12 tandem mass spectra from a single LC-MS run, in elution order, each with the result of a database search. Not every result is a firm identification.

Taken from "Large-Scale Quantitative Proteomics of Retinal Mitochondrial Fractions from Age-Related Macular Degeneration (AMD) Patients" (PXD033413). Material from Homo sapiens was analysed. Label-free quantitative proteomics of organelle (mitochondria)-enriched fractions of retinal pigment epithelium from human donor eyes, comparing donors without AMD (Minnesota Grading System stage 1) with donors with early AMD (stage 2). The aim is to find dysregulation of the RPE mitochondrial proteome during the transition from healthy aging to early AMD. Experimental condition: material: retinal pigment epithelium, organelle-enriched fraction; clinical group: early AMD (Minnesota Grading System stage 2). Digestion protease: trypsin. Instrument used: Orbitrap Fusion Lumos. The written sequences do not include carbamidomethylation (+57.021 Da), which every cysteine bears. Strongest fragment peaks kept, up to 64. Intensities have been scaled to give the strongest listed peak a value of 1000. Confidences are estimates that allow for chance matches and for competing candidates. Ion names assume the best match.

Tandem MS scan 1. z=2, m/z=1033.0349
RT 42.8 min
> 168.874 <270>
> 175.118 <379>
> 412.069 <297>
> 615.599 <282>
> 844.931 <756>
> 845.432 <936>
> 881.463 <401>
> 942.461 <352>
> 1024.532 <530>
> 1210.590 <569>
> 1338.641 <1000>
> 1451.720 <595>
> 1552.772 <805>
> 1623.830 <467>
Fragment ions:
| m/z | ion |
|---|---|
| 175.118 | y1 +R |
| 881.463 | y7 |
| 1210.590 | y10 +EEA |
| 1338.641 | y11 +Q |
| 1451.720 | y12 +L |
| 1552.772 | y13 +T |
| 1623.830 | y14 +A |
| 1024.532 | p-NH3 2+ |
Match: AKLEATLQEEAAIQQEHR [0.90]
Molecular formula: C87H145N27O31
Cleavages seen: 7 of 17
Source protein: Mitochondrial proton/calcium exchanger protein (LETM1, O95202)
Protein positions: 464-481
Residues the ladder does not order: A1-E4, E9-A11, A12-H17

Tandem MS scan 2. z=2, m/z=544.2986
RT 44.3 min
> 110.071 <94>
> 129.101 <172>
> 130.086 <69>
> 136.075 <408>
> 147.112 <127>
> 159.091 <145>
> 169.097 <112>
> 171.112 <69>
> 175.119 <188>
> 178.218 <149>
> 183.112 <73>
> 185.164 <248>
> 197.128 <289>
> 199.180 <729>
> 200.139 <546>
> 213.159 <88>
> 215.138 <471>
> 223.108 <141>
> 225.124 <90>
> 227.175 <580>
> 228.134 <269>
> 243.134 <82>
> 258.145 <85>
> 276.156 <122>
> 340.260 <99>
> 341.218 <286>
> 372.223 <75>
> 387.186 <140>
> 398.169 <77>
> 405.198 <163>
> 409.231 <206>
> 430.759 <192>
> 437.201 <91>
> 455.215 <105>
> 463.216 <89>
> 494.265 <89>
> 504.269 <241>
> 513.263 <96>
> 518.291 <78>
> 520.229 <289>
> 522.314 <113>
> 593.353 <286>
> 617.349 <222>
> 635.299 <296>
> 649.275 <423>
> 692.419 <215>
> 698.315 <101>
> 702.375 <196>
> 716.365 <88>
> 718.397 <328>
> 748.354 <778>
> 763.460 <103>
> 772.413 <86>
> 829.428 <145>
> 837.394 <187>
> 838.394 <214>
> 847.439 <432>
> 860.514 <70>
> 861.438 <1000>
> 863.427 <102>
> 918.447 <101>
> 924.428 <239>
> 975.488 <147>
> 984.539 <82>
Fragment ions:
| m/z | ion |
|---|---|
| 175.119 | y1 +R |
| 463.216 | y3 +CQ |
| 520.229 | y4 +G |
| 649.275 | y5 +E |
| 748.354 | y6 +V |
| 861.438 | y7 +I |
| 227.175 | b2 +LI |
| 340.260 | b3 +I |
| 199.180 | a2 |
Match: LIIVEGCQR [0.99]
Molecular formula: C46H82N14O14S
Cleavages seen: 6 of 8
Residues the ladder does not order: C7-Q8

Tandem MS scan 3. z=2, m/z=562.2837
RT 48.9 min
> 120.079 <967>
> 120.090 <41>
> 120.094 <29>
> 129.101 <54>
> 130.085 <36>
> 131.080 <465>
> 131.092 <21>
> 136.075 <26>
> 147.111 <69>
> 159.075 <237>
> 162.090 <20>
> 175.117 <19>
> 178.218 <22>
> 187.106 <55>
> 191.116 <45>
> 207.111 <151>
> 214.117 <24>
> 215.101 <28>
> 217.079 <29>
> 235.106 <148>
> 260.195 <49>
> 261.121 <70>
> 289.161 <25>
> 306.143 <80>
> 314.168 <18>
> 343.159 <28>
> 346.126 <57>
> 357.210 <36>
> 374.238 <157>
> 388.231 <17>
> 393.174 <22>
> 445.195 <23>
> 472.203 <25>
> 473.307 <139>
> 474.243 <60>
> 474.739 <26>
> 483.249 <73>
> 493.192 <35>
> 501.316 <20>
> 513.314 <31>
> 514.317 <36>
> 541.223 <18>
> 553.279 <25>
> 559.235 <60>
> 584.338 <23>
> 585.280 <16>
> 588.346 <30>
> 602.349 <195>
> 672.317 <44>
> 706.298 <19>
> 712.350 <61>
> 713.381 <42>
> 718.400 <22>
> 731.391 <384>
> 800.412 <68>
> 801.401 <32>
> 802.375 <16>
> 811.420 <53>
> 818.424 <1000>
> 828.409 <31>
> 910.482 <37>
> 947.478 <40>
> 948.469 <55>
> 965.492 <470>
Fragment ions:
| m/z | ion |
|---|---|
| 147.111 | y1 +K |
| 260.195 | y2 +I |
| 374.238 | y3 +N |
| 473.307 | y4 +V |
| 602.349 | y5 +E |
| 731.391 | y6 +E |
| 818.424 | y7 +S |
| 965.492 | y8 +F |
| 483.249 | y8 2+ |
| 159.075 | b2 +SA |
| 306.143 | b3 +F |
| 393.174 | b4 +S |
| 129.101 | y1-H2O |
| 130.085 | y1-NH3 |
| 357.210 | y3-NH3 |
| 584.338 | y5-H2O |
| 713.381 | y6-H2O |
| 800.412 | y7-H2O |
| 801.401 | y7-NH3 |
| 947.478 | y8-H2O |
| 948.469 | y8-NH3 |
| 474.243 | y8-H2O 2+ |
| 474.739 | y8-NH3 2+ |
| 131.080 | a2 |
| 553.279 | p-H2O 2+ |
| 207.111 | internal FS-CO |
| 214.117 | internal VN |
| 217.079 | internal SE |
| 235.106 | internal FS |
| 343.159 | internal EVN |
| 346.126 | internal SEE |
| 472.203 | internal EEVN |
| 493.192 | internal FSEE |
| 120.079 | immonium F |
Match: SAFSEEVNIK [0.99]
Molecular formula: C49H78N12O18
Cleavages seen: 8 of 9
Source protein: Flotillin-2 (FLOT2, Q14254)
Protein positions: 224-233
Residues the ladder does not order: S1-A2

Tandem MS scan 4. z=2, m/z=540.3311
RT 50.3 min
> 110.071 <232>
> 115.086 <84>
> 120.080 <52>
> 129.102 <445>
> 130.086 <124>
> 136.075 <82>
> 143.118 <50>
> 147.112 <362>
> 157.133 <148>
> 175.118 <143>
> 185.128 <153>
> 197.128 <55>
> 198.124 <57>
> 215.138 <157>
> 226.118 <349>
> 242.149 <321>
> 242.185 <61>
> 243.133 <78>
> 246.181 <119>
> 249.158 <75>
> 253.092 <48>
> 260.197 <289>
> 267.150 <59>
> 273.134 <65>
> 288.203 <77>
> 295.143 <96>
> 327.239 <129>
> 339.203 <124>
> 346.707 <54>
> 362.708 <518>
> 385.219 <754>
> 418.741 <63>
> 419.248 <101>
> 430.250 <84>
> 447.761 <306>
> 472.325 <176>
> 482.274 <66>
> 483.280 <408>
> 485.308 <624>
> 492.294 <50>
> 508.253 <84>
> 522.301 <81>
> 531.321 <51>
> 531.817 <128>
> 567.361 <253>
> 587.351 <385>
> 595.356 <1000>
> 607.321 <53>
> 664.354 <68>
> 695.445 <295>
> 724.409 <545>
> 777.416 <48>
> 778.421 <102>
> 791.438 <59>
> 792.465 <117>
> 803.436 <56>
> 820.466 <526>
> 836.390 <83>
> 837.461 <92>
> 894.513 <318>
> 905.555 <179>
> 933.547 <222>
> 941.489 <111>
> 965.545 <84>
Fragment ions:
| m/z | ion |
|---|---|
| 147.112 | y1 +K |
| 260.197 | y2 +L |
| 485.308 | y4 +PQ |
| 695.445 | y6 +PI |
| 385.219 | b3 +RLD |
| 482.274 | b4 +P |
| 595.356 | b5 +I |
| 346.707 | b6 2+ +P |
| 820.466 | b7 +Q |
| 933.547 | b8 +L |
| 129.102 | y1-H2O |
| 130.086 | y1-NH3 |
| 242.185 | y2-H2O |
| 792.465 | y7-H2O |
| 803.436 | b7-NH3 |
| 567.361 | a5 |
| 905.555 | a8 |
| 531.321 | p-H2O 2+ |
| 531.817 | p-NH3 2+ |
| 339.203 | internal IPQ |
Match: RLDPIPQLK [0.99]
Molecular formula: C49H86N14O13
Cleavages seen: 6 of 8
Source protein: Store-operated calcium entry-associated regulatory factor (SARAF, Q96BY9)
Protein positions: 57-65
Residues the ladder does not order: R1-D3
Likely co-fragmented peptide: LAGLHDAILR, charge 2, m/z 539.82; its peaks: y1 175.118, b2 185.128, b3 242.149, y2 288.203, y4 472.325, b5 492.294, y5 587.351, b6 607.321, y6 724.409, b8 791.438, y8 894.513, y9 965.545

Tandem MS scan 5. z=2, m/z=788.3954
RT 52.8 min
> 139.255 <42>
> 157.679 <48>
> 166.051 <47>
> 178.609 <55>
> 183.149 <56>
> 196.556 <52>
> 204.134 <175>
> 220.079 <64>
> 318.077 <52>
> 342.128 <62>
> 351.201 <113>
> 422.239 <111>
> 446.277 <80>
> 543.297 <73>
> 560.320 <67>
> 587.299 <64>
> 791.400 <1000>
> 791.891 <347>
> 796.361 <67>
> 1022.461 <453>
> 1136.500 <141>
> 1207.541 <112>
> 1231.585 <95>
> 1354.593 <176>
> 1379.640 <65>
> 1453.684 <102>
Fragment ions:
| m/z | ion |
|---|---|
| 791.400 | y7 |
| 1231.585 | b11 |
Match: APDLM[Oxidation]QIM[Oxidation]EAVLGR [0.60] or something unlisted [0.40]

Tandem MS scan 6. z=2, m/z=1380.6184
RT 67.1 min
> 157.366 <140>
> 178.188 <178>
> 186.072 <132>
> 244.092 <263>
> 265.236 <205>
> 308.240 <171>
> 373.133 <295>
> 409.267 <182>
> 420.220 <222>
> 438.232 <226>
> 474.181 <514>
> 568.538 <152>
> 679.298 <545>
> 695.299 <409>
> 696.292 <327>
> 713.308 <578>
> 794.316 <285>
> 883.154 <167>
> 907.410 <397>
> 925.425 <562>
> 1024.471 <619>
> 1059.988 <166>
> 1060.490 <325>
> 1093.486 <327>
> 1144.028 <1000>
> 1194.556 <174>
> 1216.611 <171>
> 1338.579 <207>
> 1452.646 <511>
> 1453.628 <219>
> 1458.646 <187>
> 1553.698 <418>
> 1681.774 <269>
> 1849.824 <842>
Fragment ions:
| m/z | ion |
|---|---|
| 679.298 | y6 |
| 794.316 | y7 +D |
| 907.410 | y8 +L |
| 1093.486 | y9 +W |
| 1338.579 | y12 +SSA |
| 1452.646 | y14 +GG |
| 1553.698 | y15 +T |
| 1849.824 | y19 |
| 925.425 | y19 2+ |
| 1024.471 | y21 2+ +PT |
| 1059.988 | y22 2+ +A |
| 1144.028 | y24 2+ +PA |
| 1194.556 | y25 2+ +T |
| 244.092 | b2 +NE |
| 373.133 | b3 +E |
| 474.181 | b4 +T |
| 713.308 | b7 +PAA |
| 695.299 | b7-H2O |
| 696.292 | b7-NH3 |
| 438.232 | internal PAAPT |
| 1060.490 | y22 2+ M+1 |
Match: NEETPAAPTPAGATGGSSAWLDSSSENR [0.99]
Molecular formula: C113H174N34O47
Cleavages seen: 13 of 27
Source protein: Mitochondrial antiviral-signaling protein (MAVS, Q7Z434)
Protein positions: 385-412
Residues the ladder does not order: N1-E2, P5-A6, P8-T9, P10-A13, S17-A19, S23-R28

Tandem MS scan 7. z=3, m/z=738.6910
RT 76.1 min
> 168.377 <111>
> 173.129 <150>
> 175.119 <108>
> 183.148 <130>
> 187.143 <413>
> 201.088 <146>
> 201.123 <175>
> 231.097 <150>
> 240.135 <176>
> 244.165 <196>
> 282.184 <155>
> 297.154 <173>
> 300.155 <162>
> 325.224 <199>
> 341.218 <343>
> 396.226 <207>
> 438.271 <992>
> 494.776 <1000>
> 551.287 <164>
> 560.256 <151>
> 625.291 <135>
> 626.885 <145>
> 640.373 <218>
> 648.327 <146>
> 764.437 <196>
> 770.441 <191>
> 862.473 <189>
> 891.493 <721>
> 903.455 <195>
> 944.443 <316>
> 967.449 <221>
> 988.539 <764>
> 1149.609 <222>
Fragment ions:
| m/z | ion |
|---|---|
| 244.165 | y2 +PK |
| 341.218 | y3 +P |
| 438.271 | y4 +P |
| 891.493 | y8 |
| 988.539 | y9 +P |
| 494.776 | y9 2+ |
| 187.143 | a2 |
| 231.097 | internal TE |
Match: TLTETDLYCEPPEVQPPPK [0.90]
Molecular formula: C98H152N22O34S
Cleavages seen: 5 of 18
Source protein: Plexin-B2 (PLXNB2, O15031)
Protein positions: 1141-1159
Residues the ladder does not order: T1-E10, P12-Q15, P18-K19

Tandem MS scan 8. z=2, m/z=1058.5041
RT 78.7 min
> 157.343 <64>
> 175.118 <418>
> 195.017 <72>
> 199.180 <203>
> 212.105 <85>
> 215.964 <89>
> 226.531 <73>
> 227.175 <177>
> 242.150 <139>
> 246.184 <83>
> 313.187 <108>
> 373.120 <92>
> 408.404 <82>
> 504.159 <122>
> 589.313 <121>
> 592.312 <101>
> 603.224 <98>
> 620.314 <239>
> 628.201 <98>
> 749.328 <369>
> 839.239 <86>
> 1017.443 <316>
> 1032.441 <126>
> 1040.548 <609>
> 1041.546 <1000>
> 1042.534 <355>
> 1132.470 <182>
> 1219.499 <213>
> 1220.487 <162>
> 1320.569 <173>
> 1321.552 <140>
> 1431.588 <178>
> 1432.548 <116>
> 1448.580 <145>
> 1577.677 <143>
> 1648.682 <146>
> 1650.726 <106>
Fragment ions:
| m/z | ion |
|---|---|
| 246.184 | y2 +VK |
| 749.328 | y6 |
| 1017.443 | y9 +GPN |
| 1132.470 | y10 +D |
| 1219.499 | y11 +S |
| 1320.569 | y12 +T |
| 1648.682 | y15 +AEQ |
| 227.175 | b2 +LL |
| 1431.588 | y13-NH3 |
| 199.180 | a2 |
| 313.187 | internal IQA |
| 504.159 | internal PCDM |
| 603.224 | internal PCDMV |
Match: LLIQAEQTSDGPNPCDMVK [0.99]
Molecular formula: C88H146N24O32S2
Cleavages seen: 8 of 18
Source protein: Voltage-dependent calcium channel subunit alpha-2/delta-1 (CACNA2D1, P54289)
Protein positions: 1030-1048
Residues the ladder does not order: I3-Q4, A5-Q7, G11-N13, P14-M17, V18-K19

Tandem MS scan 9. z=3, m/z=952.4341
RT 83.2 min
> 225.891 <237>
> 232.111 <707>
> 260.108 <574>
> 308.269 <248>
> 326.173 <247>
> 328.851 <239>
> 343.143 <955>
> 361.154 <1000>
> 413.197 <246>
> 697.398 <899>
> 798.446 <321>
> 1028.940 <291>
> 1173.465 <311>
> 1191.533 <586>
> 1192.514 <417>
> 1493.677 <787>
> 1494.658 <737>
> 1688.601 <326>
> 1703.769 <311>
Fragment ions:
| m/z | ion |
|---|---|
| 697.398 | y7 |
| 798.446 | y8 +T |
| 1493.677 | y14 |
| 1191.533 | y22 2+ |
| 260.108 | b2 +CV |
| 361.154 | b3 +T |
| 343.143 | b3-H2O |
| 232.111 | a2 |
| 326.173 | internal PLD |
Match: CVTLPLDSPESYPCGDEHTPSPIAGR [0.90]
Molecular formula: C121H187N33O43S2
Cleavages seen: 6 of 25
Source protein: Plexin-B3 (PLXNB3, Q9ULL4)
Protein positions: 357-382
Residues the ladder does not order: C1-V2, P5-Y12, P13-H18, P20-R26

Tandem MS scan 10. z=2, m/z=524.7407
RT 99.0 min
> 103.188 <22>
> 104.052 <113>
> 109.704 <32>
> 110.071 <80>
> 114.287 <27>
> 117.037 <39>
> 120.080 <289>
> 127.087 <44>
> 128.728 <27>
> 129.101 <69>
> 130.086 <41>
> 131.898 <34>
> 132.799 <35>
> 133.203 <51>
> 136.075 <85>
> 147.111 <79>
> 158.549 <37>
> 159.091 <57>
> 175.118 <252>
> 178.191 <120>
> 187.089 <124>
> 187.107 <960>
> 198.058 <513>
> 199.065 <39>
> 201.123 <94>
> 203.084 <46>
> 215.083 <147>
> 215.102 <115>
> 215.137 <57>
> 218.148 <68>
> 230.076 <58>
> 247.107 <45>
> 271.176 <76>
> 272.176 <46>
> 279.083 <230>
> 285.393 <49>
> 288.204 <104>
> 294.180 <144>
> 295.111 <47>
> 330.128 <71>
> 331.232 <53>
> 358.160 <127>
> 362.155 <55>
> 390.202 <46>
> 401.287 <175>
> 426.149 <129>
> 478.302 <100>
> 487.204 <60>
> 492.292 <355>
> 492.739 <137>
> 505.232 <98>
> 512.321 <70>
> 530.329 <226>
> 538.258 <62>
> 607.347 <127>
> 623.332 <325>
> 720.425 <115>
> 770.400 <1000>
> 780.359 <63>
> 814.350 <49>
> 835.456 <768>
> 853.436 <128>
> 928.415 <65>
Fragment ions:
| m/z | ion |
|---|---|
| 175.118 | y1 +R |
| 288.204 | y2 +I |
| 492.292 | y4 +GF |
| 623.332 | y5 +M |
| 770.400 | y6 +F |
| 279.083 | b2 +M[Oxidation]M |
| 426.149 | b3 +F |
| 271.176 | y2-NH3 |
| 215.083 | b2-CH4SO |
| 362.155 | b3-CH4SO |
| 492.739 | p-CH4SO 2+ |
| 104.052 | immonium M |
| 120.080 | immonium F |
Match: M[Oxidation]MFMGFIR [0.60] or MM[Oxidation]FMGFIR [0.35]
Localization is not certain.
Source protein: Peroxiredoxin-like 2A (PRXL2A, Q9BRX8)
Protein positions: 148-155
Likely co-fragmented peptide: DVDLEFLAK, charge 2, m/z 525.28; its peaks: y1 147.111, b2 215.102, y2 218.148, b3 330.128, y3 331.232, y4 478.302, y5 607.347, y6 720.425, y7 835.456

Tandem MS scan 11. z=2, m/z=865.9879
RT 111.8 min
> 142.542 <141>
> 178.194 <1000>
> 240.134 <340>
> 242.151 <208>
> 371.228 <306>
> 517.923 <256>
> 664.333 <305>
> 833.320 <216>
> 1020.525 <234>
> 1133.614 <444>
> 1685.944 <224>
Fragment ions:
| m/z | ion |
|---|---|
| 664.333 | y6 |
| 1020.525 | y10 |
| 1133.614 | y11 +L |
| 371.228 | b3 +EKI |
| 240.134 | b2-H2O |
| 242.151 | internal IQ |
Match: EKIQVLGSLVSLEMGK [0.90]
Molecular formula: C76H135N19O24S
Cleavages seen: 4 of 15
Source protein: Alpha-aminoadipic semialdehyde dehydrogenase (ALDH7A1, P49419)
Protein positions: 123-138
Residues the ladder does not order: E1-I3, Q4-V5, G7-V10, S11-K16

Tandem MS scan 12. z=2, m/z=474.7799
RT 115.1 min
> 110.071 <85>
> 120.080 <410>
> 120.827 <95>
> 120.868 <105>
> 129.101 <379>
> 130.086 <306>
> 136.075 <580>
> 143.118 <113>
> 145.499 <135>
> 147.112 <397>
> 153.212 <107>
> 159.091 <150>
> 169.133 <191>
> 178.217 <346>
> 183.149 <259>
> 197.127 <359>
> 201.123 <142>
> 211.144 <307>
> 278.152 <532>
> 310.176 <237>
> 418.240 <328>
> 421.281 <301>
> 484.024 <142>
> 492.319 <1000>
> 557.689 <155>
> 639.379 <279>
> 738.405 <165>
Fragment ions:
| m/z | ion |
|---|---|
| 147.112 | y1 +K |
| 310.176 | y2 +Y |
| 738.405 | y6 |
| 418.240 | y7 2+ +P |
| 211.144 | b2 +IP |
| 492.319 | b5 +PAL |
| 639.379 | b6 +F |
| 129.101 | y1-H2O |
| 130.086 | y1-NH3 |
| 183.149 | a2 |
| 120.080 | immonium F |
| 136.075 | immonium Y |
Match: IPPALFYK [0.99]
Molecular formula: C49H73N9O10
Cleavages seen: 5 of 7
Source protein: Protein TASOR (TASOR, Q9UK61)
Protein positions: 406-413
Residues the ladder does not order: P3-L5